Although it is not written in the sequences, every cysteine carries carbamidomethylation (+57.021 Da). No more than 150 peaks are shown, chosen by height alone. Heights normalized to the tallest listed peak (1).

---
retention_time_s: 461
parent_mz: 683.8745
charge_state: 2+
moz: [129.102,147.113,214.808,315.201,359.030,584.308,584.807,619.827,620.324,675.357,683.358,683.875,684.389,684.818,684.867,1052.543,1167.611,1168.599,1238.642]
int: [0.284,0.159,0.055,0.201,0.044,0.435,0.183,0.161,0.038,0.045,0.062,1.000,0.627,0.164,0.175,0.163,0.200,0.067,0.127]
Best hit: KAPSERPNTAPAK [probable]
Mods: none; Elemental formula: C58H99N19O19; Monoisotopic mass: 1365.7365 Da; Mass error: -1.5 ppm; Backbone bonds with an ion: 4 of 12; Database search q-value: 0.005; Measured neutral mass: 1365.734 Da
Fragment assignments: 129.102: y1-H2O, 147.113: y1, 315.201: y3, 584.308: y11 2+, 584.807: y11 2+ iso1, 619.827: y12 2+, 620.324: y12 2+ iso1, 675.357: p-NH3 2+, 683.875: p 2+, 1052.543: b10, 1167.611: y11, 1238.642: y12

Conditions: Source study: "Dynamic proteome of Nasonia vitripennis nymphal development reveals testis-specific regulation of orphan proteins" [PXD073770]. Taxon: Nasonia vitripennis. Proteolytic enzyme: trypsin. Analysis was carried out on Q Exactive HF.